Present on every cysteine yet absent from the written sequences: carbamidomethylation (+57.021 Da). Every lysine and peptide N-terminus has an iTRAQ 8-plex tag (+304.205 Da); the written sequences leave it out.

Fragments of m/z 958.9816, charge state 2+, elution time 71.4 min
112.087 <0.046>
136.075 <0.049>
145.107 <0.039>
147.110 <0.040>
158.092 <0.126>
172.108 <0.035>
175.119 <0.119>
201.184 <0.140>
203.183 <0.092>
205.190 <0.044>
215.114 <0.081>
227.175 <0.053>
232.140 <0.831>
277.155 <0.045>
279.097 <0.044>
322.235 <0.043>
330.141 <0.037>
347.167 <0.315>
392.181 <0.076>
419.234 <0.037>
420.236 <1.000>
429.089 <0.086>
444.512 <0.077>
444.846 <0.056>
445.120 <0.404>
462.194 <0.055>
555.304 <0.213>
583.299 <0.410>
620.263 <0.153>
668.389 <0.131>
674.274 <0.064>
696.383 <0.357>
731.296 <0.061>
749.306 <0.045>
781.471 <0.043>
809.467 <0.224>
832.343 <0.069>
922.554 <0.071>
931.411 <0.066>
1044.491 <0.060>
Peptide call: DYLLLVM[+15.9949]EGTDDGR, firm
Matched intensity: 79%; Bond coverage: 11 of 13; Neutral mass: 1915.949 Da; Residues whose order the peaks leave open: V6-M7, G9-T10
Assignments: imm R-NH3 at 112.087; imm Y at 136.075; y1-NH3 at 158.092; y1 at 175.119; y2-NH3 at 215.114; internal-LL at 227.175; y2 at 232.140; internal-YL at 277.155; y3-NH3 at 330.141; y3 at 347.167; b1 at 420.236; y4 at 462.194; a2 at 555.304; b2 at 583.299; y6 at 620.263; a3 at 668.389; b3 at 696.383; y7-H2O at 731.296; y7 at 749.306; a4 at 781.471; b4 at 809.467; y8-CH4SO at 832.343; b5 at 922.554; y9-CH4SO at 931.411; y10-CH4SO at 1044.491

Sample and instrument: In terms of species, the sample is from Rattus rattus. Conditions of this sample: material: INS-1E insulinoma cells; strain: INS-1E. The proteins had been digested by trypsin. Instrument = LTQ Orbitrap Velos; fragmentation = HCD.